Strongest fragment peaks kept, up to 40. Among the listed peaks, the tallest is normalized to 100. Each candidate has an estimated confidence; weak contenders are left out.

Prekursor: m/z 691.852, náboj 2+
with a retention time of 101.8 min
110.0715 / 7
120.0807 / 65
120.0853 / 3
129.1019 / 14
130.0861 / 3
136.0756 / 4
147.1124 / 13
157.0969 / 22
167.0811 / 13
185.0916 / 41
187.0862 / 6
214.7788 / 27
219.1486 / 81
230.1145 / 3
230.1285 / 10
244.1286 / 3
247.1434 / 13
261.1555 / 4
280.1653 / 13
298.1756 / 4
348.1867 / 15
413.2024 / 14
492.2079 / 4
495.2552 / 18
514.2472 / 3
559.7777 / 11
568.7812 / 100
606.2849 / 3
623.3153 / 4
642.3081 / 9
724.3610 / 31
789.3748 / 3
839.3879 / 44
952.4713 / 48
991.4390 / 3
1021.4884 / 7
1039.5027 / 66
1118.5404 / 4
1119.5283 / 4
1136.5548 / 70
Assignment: FVPSLDTQFSNK
How sure: confident
PTMs: none
Elemental formula: C63H95N15O20
Explained intensity: 92%
Cleavages seen: 10 of 11
Explained peaks: y1+ = 147.1124, y2+ = 261.1555, y3+ = 348.1867, y4+ = 495.2552, y5+ = 623.3153, y6+ = 724.3610, y7+ = 839.3879, y8+ = 952.4713, y9+ = 1039.5027, y10+ = 1136.5548, y10++ = 568.7812, b2+ = 247.1434, y1-H2O+ = 129.1019, y1-NH3+ = 130.0861, y2-NH3+ = 244.1286, y5-NH3+ = 606.2849, y9-H2O+ = 1021.4884, y10-H2O+ = 1118.5404, y10-NH3+ = 1119.5283, y10-H2O++ = 559.7777, a2+ = 219.1486, int(PS-CO) = 157.0969, int(PS-H2O) = 167.0811, int(PS) = 185.0916, int(TQ) = 230.1145, int(PSL-H2O) = 280.1653, int(PSL) = 298.1756, int(PSLD) = 413.2024, int(DTQF) = 492.2079, int(PSLDT) = 514.2472, int(PSLDTQ) = 642.3081, F immonium = 120.0807

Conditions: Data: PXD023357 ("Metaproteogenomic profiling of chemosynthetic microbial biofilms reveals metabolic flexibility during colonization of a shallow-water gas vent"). The sample: organism: microbial mat metagenome (Epsilon- and Gammaproteobacteria); material: filamentous microbial biofilm; setting: shallow-water marine gas vent, about 3 m depth; extract: total protein, Laemmli buffer and urea, in-gel trypsin digest; method: label-free nanoLC-MS/MS, C18, Q Exactive HF, data-dependent acquisition. The protease here was trypsin.